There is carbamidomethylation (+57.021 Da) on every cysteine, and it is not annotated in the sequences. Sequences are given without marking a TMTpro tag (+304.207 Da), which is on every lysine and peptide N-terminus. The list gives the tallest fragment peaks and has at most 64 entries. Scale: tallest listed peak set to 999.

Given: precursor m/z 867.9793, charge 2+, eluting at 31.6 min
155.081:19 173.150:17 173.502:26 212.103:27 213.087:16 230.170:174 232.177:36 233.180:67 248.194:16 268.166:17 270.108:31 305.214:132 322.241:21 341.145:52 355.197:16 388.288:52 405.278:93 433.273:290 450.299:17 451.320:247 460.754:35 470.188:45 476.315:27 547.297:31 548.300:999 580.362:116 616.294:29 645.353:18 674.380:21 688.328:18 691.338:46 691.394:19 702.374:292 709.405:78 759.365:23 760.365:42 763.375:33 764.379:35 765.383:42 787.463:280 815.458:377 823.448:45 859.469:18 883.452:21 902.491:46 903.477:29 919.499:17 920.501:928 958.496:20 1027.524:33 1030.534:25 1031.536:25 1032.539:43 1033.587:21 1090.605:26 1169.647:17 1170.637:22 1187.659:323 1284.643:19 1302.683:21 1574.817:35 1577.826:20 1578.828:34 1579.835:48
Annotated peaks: 451.320 -> y1+ +K, 580.362 -> y2+ +E, 709.405 -> y3+ +E, 823.448 -> y4+ +N, 920.501 -> y5+ +P, 460.754 -> y5++, 1033.587 -> y6+ +I, 1090.605 -> y7+ +G, 1187.659 -> y8+ +P, 1302.683 -> y9+ +D, 433.273 -> b1+ +Q, 548.300 -> b2+ +D, 645.353 -> b3+ +P, 702.374 -> b4+ +G, 815.458 -> b5+ +I, 1284.643 -> b9+, 691.394 -> y3-H2O+, 902.491 -> y5-H2O+, 903.477 -> y5-NH3+, 1169.647 -> y8-H2O+, 1170.637 -> y8-NH3+, 405.278 -> a1+, 674.380 -> a4+, 787.463 -> a5+, 859.469 -> prec-NH3++, 155.081 -> PG internal, 212.103 -> PN internal, 213.087 -> DP internal, 268.166 -> PGI internal, 270.108 -> DPG internal, 341.145 -> PNE internal, 470.188 -> PNEE internal, 305.214 -> whole tag
Proposed sequence: QDPGIPNEEK [0.99]
Mass error: -0.3 ppm | Explained intensity: 81% | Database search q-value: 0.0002 | Order taken from the database: none

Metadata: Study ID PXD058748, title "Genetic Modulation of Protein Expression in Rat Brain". The biological source of the sample is Rattus norvegicus. The sample: material: whole brain. Proteolytic enzyme: trypsin. Acquisition: HCD on Orbitrap Fusion.